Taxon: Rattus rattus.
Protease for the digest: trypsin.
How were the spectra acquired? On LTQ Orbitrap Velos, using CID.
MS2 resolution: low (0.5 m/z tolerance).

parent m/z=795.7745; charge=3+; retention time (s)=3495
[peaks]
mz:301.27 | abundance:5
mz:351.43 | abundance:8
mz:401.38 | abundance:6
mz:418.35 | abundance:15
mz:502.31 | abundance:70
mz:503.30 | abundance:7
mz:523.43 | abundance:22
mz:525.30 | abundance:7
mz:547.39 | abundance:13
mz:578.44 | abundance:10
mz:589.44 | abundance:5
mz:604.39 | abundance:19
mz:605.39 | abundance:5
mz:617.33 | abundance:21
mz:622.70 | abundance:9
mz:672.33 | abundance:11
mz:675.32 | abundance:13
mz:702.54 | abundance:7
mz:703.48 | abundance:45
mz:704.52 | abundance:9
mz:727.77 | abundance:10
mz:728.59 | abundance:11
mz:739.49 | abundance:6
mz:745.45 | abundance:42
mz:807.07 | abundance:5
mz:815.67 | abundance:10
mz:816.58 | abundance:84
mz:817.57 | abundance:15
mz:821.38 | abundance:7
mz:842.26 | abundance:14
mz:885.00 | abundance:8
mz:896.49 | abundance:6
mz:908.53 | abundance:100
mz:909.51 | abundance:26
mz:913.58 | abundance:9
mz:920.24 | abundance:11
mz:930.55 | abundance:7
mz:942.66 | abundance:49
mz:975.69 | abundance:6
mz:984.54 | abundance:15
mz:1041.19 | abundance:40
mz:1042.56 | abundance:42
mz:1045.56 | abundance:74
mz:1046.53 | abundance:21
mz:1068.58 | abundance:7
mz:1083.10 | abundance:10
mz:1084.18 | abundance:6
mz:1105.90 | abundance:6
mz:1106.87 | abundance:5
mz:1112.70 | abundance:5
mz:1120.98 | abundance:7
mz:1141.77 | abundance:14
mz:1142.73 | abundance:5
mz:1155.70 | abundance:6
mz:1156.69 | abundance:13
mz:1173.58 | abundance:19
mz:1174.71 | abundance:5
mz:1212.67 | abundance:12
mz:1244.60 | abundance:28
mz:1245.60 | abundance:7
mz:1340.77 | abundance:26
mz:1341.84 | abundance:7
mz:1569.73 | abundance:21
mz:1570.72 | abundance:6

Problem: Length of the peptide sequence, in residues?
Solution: Length: 18 residues.

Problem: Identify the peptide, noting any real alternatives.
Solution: (itraq8)-LEGVLPEVAQHYQDTLIR - 0.99

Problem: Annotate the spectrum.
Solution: y(3) +LIR = 401.38; y(4) +T = 502.31; y(5) +D = 617.33; y(6) +Q = 745.45; y(7) +Y = 908.53; y(8) +H = 1045.56; y(8)²⁺ = 523.43; y(9) +Q = 1173.58; y(10) +A = 1244.60; y(10)²⁺ = 622.70; y(11)²⁺ +V = 672.33; y(13) +PE = 1569.73; y(14)²⁺ +L = 842.26; y(16)²⁺ +GV = 920.24; b(1) +(itraq8)-L = 418.35; b(2) +E = 547.39; b(3) +G = 604.39; b(4) +V = 703.48; b(5) +L = 816.58; b(6) +P = 913.58; b(7) +E = 1042.56; b(8) +V = 1141.77; b(9) +A = 1212.67; b(10) +Q = 1340.77; b(11)²⁺ +H = 739.49; b(13)²⁺ +YQ = 885.00; b(14)²⁺ +D = 942.66; y(9)-H2O = 1155.70; y(9)-H2O²⁺ = 578.44; y(17)-H2O²⁺ = 975.69; y(4) 13C = 503.30; b(3) 13C = 605.39; b(4) 13C = 704.52; b(5) 13C = 817.57; y(7) 13C = 909.51; y(8) 13C = 1046.53; b(8) 13C = 1142.73; y(9) 13C = 1174.71; y(10) 13C = 1245.60; b(10) 13C = 1341.84; y(13) 13C = 1570.72

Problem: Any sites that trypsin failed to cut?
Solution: The peptide contains none.

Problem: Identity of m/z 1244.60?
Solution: The peak at m/z 1244.60 is the ion y(10), which here means the last 10 residues (AQHYQDTLIR), charge 1+.